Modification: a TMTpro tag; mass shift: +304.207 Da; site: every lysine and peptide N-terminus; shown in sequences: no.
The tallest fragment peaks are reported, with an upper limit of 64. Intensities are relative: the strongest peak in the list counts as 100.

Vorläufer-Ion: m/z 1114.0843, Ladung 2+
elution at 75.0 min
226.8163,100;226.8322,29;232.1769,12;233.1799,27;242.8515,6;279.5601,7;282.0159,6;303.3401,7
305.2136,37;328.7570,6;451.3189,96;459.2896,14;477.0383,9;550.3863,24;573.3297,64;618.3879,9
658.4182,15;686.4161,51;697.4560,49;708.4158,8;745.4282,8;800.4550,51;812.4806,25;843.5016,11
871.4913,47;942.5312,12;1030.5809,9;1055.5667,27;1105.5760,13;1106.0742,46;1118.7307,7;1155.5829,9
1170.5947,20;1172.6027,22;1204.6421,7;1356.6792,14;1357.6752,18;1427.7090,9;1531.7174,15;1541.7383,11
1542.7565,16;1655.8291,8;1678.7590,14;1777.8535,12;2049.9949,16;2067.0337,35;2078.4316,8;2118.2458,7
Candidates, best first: {"PGNINAWDNEDFVK": 0.99}
Modified residues: only the fixed ones
Formula: C88[13C]14H153N21[15N]4O30
Theoretical neutral mass: 2226.1566 Da
Bonds covered: 11 of 13
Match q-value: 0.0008
Precursor neutral mass: 2226.154 Da
Labelled peaks:
- tag ion, 305.2136
- y(1), 451.3189
- b(2), 459.2896
- y(2), 550.3863
- b(3), 573.3297
- a(4), 658.4182
- b(4), 686.4161
- y(3), 697.4560
- b(5), 800.4550
- y(4), 812.4806
- a(6), 843.5016
- b(6), 871.4913
- y(6), 1055.5667
- precursor-NH3 2+, 1105.5760
- b(8)-NH3, 1155.5829
- y(7), 1170.5947
- b(8), 1172.6027
- y(8), 1356.6792
- y(8) isotope, 1357.6752
- y(9), 1427.7090
- y(10), 1541.7383

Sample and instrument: Proteins were subjected to digestion with trypsin. The data come from Orbitrap Fusion Lumos.